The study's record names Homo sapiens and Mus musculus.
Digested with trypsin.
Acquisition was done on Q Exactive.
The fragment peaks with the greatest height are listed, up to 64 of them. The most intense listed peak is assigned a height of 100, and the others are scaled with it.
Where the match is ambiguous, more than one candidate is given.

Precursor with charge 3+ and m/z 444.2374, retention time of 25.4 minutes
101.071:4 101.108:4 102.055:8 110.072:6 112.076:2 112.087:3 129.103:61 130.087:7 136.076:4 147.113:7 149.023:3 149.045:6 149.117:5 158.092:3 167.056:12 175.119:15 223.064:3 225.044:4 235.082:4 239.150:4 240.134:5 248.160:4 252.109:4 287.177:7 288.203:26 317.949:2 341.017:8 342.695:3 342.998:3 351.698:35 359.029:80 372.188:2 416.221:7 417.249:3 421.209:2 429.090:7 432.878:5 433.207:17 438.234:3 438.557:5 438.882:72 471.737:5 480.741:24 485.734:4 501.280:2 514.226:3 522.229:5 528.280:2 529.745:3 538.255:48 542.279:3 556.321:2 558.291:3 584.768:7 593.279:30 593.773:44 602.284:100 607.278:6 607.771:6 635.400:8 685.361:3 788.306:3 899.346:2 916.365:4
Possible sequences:
1. SKREPENELTK [high]
Theoretical neutral mass: 1329.6888 Da
Error: +1.1 ppm
Backbone bonds with an ion: 6 of 10
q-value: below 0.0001
Protein's organism: Homo sapiens
Neutral mass: 1329.690 Da
Stretches of unproven order: S1-K2, R3-E4, P5-N7
Fragment ions: 129.103 y_1-H2O, 102.055 E immonium, 147.113 y_1, 130.087 y_1-NH3, 438.557 prec-NH3+++, 248.160 y_2, 485.734 b_8++, 101.108 K immonium, 112.087 R-NH3 immonium, 438.234 prec-H2O+++, 558.291 y_9++, 542.279 b_9++, 421.209 b_7++, 501.280 b_4